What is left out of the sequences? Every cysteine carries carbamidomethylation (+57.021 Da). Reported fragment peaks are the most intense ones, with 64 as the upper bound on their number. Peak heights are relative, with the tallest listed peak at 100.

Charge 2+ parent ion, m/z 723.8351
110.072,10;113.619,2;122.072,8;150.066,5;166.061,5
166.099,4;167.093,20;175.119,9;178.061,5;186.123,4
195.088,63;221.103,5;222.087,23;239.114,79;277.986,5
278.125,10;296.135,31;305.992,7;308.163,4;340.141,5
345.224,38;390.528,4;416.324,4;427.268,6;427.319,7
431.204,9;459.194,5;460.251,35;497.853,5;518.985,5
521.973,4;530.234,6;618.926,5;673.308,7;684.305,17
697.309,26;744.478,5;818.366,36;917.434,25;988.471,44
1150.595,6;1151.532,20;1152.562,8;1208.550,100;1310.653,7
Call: THGYAVNEDDVAR - very strong, 99%
Modifications: none
Elemental formula: C60H91N19O23
Precursor mass error: +1.5 ppm
Bond coverage: 9 of 12
Taxon: Homo sapiens
Measured neutral mass: 1445.656 Da
Stretches of unproven order: N7-D9, V11-A12
Peak annotations:
175.119: y1
345.224: y3
460.251: y4
818.366: y7
917.434: y8
988.471: y9
1151.532: y10
1208.550: y11
673.308: y12++
239.114: b2
296.135: b3
459.194: b4
530.234: b5
221.103: b2-H2O
278.125: b3-H2O
431.204: a4
167.093: internal-HG-CO
195.088: internal-HG
110.072: immonium H

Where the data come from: Organism: Homo sapiens. Frag. method: HCD.